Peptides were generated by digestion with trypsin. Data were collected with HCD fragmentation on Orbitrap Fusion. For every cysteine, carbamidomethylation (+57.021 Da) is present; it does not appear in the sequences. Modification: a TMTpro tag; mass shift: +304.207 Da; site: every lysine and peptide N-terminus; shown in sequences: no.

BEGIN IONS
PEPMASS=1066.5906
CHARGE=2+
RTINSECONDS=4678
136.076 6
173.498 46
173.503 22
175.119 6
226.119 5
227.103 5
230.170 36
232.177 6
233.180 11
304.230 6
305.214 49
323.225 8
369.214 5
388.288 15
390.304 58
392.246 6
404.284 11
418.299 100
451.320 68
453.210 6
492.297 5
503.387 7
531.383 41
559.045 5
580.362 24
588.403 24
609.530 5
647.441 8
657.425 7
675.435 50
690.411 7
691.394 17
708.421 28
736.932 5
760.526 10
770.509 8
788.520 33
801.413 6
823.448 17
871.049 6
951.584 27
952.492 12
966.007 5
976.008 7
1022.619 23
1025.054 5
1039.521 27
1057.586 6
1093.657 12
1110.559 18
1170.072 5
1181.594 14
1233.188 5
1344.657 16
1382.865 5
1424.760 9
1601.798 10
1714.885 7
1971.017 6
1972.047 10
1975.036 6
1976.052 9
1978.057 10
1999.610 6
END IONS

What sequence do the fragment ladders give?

The precursor ion (m/z 1066.5906, charge 2+) has a neutral mass of 2131.167 Da.

y ions: C-terminus first, starting mass water plus a proton (19.018):
y1 451.320: +432.302 = K(+304.21)
y2 580.362: +129.042 = E
y3 708.421: +128.059 = Q
y4 823.448: +115.027 = D
y5 952.492: +129.044 = E
y6 1039.521: +87.029 = S
y7 1110.559: +71.038 = A
y8 1181.594: +71.035 = A
y9 1344.657: +163.063 = Y
y 1601.798: +257.141 = a gap that fits R + T (order open)
y 1714.885: +113.087 = L/I
From: last y ion; to: whole peptide (MH+); difference: 417.29 = L/I with the terminal +304.21

b series read N-terminus first; origin at a proton (1.007):
b1 418.299: +417.292 = L/I with the terminal +304.21
b2 531.383: +113.084 = L/I
b3 588.403: +57.020 = G
b4 675.435: +87.032 = S
b5 788.520: +113.085 = L/I
b6 951.584: +163.064 = Y
b7 1022.619: +71.035 = A
b8 1093.657: +71.038 = A
b 1424.760: +331.103 = residues left unassigned
MH+ - H2O - last b ion: 689.40 = residues left unassigned

The match is the peptide ILGSLYAASEDQEK. Its calculated mass is 2131.166 Da. The mass differences alone cannot distinguish L from I.

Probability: 99%
Peak identities: 418.30 -> b1; 451.32 -> y1; 390.30 -> a1; 675.44 -> b4; 305.21 -> tag ion; 531.38 -> b2; 788.52 -> b5; 708.42 -> y3; 1039.52 -> y6; 951.58 -> b6; 580.36 -> y2; 588.40 -> b3; 1022.62 -> b7; 1110.56 -> y7; 691.39 -> y3-NH3; 823.45 -> y4; 1344.66 -> y9; 1181.59 -> y8; 1093.66 -> b8; 952.49 -> y5; 760.53 -> a5; 1601.80 -> y12; 1424.76 -> b11; 770.51 -> b5-H2O; 647.44 -> a4; 690.41 -> y3-H2O; 657.43 -> b4-H2O; 503.39 -> a2; 1714.89 -> y13; 136.08 -> Y immonium; 1057.59 -> p-H2O++